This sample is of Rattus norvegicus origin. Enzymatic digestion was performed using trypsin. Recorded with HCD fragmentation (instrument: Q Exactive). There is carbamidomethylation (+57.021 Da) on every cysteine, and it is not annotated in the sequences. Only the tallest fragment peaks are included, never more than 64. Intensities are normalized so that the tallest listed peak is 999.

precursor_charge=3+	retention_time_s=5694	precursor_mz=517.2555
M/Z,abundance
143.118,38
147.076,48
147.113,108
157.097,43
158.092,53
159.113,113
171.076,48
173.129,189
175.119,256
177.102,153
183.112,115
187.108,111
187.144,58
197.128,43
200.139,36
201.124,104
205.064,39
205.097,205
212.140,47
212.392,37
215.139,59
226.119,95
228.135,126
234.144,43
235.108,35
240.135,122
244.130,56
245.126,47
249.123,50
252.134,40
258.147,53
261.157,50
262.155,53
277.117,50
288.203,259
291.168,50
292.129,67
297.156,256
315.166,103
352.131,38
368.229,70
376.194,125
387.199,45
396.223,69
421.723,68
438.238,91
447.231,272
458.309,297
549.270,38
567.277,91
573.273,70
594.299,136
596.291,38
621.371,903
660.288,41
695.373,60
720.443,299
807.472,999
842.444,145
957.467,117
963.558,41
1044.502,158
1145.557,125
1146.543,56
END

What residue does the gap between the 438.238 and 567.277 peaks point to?
The two peaks differ by 129.039; this matches glutamate (E), residue mass 129.043.

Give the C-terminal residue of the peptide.
Lysine, K.

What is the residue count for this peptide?
The peptide has 14 residues.

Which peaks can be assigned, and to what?
m/z 147.113: y1
m/z 234.144: y2
m/z 291.168: y3
m/z 438.238: y4
m/z 567.277: y5
m/z 695.373: y6
m/z 842.444: y7
m/z 421.723: y7 2+
m/z 957.467: y8
m/z 1044.502: y9
m/z 1145.557: y10
m/z 573.273: y10 2+
m/z 205.097: b2
m/z 292.129: b3
m/z 549.270: y5-H2O
m/z 387.199: b4-H2O
m/z 177.102: a2
m/z 240.135: int. GSL-H2O
m/z 258.147: int. GSL

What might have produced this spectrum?
FGSLTSN[+0.9840]FKEFGSK (confidence 0.99)